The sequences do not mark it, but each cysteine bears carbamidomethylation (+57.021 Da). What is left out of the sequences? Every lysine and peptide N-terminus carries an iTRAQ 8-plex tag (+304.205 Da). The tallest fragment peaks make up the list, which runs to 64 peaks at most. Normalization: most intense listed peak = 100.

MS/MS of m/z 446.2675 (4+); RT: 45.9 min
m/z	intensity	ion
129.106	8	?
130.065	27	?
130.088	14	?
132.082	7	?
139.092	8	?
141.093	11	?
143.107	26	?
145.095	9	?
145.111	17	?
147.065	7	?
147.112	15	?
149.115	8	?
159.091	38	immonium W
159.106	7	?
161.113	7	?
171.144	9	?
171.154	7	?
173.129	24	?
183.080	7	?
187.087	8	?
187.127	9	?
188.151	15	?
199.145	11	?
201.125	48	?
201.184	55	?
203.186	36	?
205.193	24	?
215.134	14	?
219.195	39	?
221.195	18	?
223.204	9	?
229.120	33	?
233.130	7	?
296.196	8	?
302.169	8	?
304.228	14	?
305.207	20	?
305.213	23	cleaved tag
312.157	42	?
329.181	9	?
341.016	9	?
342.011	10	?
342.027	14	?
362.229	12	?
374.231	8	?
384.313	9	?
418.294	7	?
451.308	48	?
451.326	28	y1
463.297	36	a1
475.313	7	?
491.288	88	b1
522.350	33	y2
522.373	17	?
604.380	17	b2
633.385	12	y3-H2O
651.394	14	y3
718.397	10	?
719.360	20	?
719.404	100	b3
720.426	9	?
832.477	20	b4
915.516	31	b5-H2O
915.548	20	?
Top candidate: WLDLTVVEAK [near certain, 99%]
Modifications: only the fixed ones
Molecular formula: C69[13C]14H136N18[15N]2O22
Intensity explained: 34%
Bond coverage: 7 of 9
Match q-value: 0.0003
Protein match: CABIT domain-containing protein (THEMIS2, A0ABI7Z2N3)

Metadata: The sample was taken from Felis catus. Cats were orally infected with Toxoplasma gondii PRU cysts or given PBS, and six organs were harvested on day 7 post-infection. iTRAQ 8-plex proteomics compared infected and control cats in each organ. Recorded for this sample: time: 7 days post-infection. The protease here was trypsin. MS used: TripleTOF 5600.